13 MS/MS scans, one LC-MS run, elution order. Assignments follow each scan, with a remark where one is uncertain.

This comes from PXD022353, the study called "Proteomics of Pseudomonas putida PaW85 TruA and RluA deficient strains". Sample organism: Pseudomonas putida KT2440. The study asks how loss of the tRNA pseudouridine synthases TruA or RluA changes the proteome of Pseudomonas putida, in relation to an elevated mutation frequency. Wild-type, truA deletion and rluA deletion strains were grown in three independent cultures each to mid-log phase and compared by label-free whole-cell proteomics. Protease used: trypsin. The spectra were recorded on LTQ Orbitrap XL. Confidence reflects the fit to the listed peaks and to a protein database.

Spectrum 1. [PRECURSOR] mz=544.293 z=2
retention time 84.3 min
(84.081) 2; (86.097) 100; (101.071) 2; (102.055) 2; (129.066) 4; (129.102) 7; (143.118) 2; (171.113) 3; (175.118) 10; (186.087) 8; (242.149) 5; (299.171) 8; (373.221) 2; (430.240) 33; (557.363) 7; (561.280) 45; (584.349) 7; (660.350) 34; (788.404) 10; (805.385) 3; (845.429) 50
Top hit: AGIGQVMGPTR selected as M+1
P(correct): 99%
Calculated mass: 1085.5652 Da
Ion assignments:
- immonium L/I, 86.097
- y8, 845.429
- y5, 561.280
- y6, 660.350
- y4, 430.240
- y1, 175.118
- y7, 788.404
- GQ internal, 186.087
- b4, 299.171
- b3, 242.149
- b2, 129.066
- GI internal, 171.113
- y3, 373.221
- GI-CO internal, 143.118
- a2, 101.071

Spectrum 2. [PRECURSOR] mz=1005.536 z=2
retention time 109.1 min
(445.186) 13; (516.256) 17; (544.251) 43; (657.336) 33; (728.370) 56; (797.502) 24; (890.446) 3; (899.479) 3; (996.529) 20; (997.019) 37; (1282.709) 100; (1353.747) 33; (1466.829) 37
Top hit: GYSHVLAPATTN[Deamidated]GKNILPR
P(correct): 85%
Calculated mass: 2009.0694 Da
Ion assignments:
- y12, 1282.709
- b7, 728.370
- b5, 544.251
- y14, 1466.829
- precursor-NH3²⁺, 997.019
- b6, 657.336
- y13, 1353.747
- y7, 797.502
- precursor-H2O²⁺, 996.529
- a5, 516.256
- b4, 445.186

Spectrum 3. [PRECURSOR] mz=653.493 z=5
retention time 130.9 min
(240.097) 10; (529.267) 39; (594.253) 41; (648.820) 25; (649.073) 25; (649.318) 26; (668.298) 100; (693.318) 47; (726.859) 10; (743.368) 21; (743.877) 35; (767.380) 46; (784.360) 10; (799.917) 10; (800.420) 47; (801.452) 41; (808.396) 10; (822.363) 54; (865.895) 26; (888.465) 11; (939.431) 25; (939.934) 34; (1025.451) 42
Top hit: RPPDSDVSSEDAEFYDGDHGLKDLESPER selected as M+1
P(correct): 90%
Calculated mass: 3261.4334 Da
Ion assignments:
- b6, 668.298
- y18³⁺, 693.318
- b7, 767.380
- y16²⁺ 13C, 939.934
- y15²⁺, 865.895
- y16²⁺, 939.431
- y13²⁺, 726.859
- y14²⁺, 784.360

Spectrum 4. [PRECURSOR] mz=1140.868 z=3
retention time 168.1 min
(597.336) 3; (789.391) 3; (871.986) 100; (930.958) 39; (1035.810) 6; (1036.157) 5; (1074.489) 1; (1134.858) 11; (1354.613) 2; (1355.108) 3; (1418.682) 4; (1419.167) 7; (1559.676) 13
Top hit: TVDHMKEEAANFADPADRASQEEEFALELR selected as M+1
P(correct): 60%
Ion assignments:
- y16²⁺, 930.958
- b14, 1559.676
- precursor-NH3³⁺, 1134.858
- y25²⁺, 1418.682
- y13²⁺, 789.391
- y24²⁺ 13C, 1355.108
- y24²⁺, 1354.613

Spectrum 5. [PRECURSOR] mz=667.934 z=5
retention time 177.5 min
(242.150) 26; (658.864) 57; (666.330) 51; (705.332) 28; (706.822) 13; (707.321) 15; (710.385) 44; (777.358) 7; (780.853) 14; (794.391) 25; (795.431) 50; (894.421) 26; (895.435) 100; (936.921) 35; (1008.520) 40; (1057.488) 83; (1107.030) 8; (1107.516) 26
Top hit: IQADNAHLDDKQGVATYTGDVIITQGSMMIK selected as M+2
P(correct): 55%
Ion assignments:
- y8, 895.435
- b20²⁺, 1057.488
- y6, 666.330
- y9, 1008.520
- b20³⁺, 705.332
- b2, 242.150
- y7, 794.391
- b21²⁺, 1107.030
- y7-NH3, 777.358

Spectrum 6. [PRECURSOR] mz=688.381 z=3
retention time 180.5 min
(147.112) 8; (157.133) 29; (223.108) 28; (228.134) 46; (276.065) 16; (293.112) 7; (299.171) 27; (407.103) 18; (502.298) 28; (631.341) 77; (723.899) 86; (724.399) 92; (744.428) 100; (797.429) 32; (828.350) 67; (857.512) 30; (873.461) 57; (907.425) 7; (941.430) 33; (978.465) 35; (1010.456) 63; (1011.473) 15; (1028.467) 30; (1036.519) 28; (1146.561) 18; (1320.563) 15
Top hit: LNAAVFPGAQGGPLMHVIAAK selected as M+1
P(correct): 90%
Calculated mass: 2061.1194 Da
Ion assignments:
- y15²⁺ 13C, 724.399
- y15²⁺, 723.899
- b2, 228.134
- y16²⁺, 797.429
- b3, 299.171
- y1, 147.112

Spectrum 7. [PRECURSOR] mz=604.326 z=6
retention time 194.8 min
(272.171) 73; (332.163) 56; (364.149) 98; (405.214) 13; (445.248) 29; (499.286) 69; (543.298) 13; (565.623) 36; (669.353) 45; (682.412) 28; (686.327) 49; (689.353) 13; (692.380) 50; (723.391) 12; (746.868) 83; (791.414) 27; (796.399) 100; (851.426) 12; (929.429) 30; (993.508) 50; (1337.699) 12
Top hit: SMILPQM[Oxidation]VGLTIAVHNGRLHVPVLVNEDMVGHK
P(correct): 60%
Ion assignments:
- b3, 332.163
- y6, 686.327
- y12²⁺, 669.353
- y8, 929.429
- b4, 445.248
- y12, 1337.699

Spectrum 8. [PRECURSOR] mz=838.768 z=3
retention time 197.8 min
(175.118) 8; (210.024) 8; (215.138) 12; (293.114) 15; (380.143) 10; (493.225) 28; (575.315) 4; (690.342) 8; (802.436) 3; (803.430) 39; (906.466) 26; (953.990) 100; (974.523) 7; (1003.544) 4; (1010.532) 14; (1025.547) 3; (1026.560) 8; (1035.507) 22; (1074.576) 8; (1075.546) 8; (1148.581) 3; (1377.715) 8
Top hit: LSYELPGFEVTDAGLKIGEGSTTK selected as M+2
P(correct): 60%
Ion assignments:
- y19²⁺, 953.990
- y16²⁺, 803.430
- b4, 493.225
- YE internal, 293.114
- b19²⁺, 1010.532
- SYE internal, 380.143
- y14, 1377.715

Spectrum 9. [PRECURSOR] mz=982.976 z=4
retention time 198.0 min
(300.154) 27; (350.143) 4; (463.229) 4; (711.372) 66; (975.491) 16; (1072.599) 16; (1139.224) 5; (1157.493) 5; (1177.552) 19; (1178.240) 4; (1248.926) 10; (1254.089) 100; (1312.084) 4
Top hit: LADVDGLKIFPHDPGTLPNREDDLAAGMDEYVNMAK selected as M+1
P(correct): 55%
Ion assignments:
- b13²⁺, 711.372
- b3, 300.154
- b10, 1072.599
- y10, 1157.493
- PHD internal, 350.143
- y4, 463.229

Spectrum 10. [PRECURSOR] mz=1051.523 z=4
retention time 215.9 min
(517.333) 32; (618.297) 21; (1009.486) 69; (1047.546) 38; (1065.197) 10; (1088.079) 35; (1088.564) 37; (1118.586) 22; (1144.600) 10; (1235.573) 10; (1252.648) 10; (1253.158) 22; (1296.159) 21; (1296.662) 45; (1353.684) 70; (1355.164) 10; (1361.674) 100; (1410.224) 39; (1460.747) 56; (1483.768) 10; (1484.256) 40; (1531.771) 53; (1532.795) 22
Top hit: NIAMHVAASNPEFLDSSEISAEAIEREKN[Deamidated]VFLQLNADK selected as M+1
P(correct): 20%
Alternative assignments: NIAMHVAASNPEFLDSSEISAEAIEREKNVFLQLN[Deamidated]ADK selected as M+1 15%; NIAMHVAASNPEFLDSSEISAEAIEREKNVFLQLNADK selected as M+2 15%
A deamidated peptide is hard to tell from a heavier isotope of the unmodified one.
Ion assignments (best match):
- b10, 1009.486
- y23²⁺, 1296.662
- y26²⁺, 1484.256
- y19²⁺, 1088.564
- y22²⁺, 1253.158
- b12²⁺, 618.297
- y28³⁺, 1065.197
- y10-H2O, 1144.600
- b12, 1235.573
- b34³⁺, 1252.648

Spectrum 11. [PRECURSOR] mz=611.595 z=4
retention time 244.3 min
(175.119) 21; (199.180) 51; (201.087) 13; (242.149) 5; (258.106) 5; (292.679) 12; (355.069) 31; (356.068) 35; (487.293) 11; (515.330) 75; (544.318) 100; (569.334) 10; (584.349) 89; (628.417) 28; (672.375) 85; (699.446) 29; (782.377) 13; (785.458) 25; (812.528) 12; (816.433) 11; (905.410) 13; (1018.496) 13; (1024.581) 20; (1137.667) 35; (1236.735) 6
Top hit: LLADRLVADGLVAEGYLQGLQAR selected as M+2
P(correct): 90%
Calculated mass: 2440.3438 Da
Ion assignments:
- y5, 544.318
- y6, 672.375
- a2, 199.180
- b11, 1137.667
- y7, 785.458
- y1, 175.119
- b10, 1024.581
- AE internal, 201.087
- y4, 487.293
- b5, 569.334
- b12, 1236.735
- LQ internal, 242.149
- AEG internal, 258.106

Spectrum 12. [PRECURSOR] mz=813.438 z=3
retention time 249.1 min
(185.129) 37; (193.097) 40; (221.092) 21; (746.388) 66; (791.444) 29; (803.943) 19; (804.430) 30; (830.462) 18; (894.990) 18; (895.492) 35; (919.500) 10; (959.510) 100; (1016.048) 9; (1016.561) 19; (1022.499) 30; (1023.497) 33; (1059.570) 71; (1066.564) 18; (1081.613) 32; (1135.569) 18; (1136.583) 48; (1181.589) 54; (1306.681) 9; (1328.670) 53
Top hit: GYVSIEEMAQLFVVTPQTIRR selected as M+1
P(correct): 90%
Calculated mass: 2436.2835 Da
Ion assignments:
- y16²⁺, 959.510
- y18²⁺, 1059.570
- a2, 193.097
- y15²⁺ 13C, 895.492
- b2, 221.092
- y15²⁺, 894.990
- y14²⁺, 830.462
- y17²⁺, 1016.048

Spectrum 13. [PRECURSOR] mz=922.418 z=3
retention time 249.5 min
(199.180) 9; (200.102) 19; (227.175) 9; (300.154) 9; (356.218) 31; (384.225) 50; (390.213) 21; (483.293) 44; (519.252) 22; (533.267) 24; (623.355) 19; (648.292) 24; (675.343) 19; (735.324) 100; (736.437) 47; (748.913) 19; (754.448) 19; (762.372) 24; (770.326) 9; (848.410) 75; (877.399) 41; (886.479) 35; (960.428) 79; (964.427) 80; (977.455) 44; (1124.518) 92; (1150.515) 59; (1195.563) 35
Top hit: LFM[Oxidation]MFASPPDMSLEWSDSGVEGASR selected as M+2
P(correct): 45%
Alternative assignments: LFMM[Oxidation]FASPPDMSLEWSDSGVEGASR selected as M+2 40%
The peaks do not settle the modification site.
Ion assignments (best match):
- y10, 964.427
- y18²⁺, 960.428
- y11, 1150.515
- y9, 877.399
- y8, 762.372
- y5, 519.252
- y4, 390.213
- y7, 675.343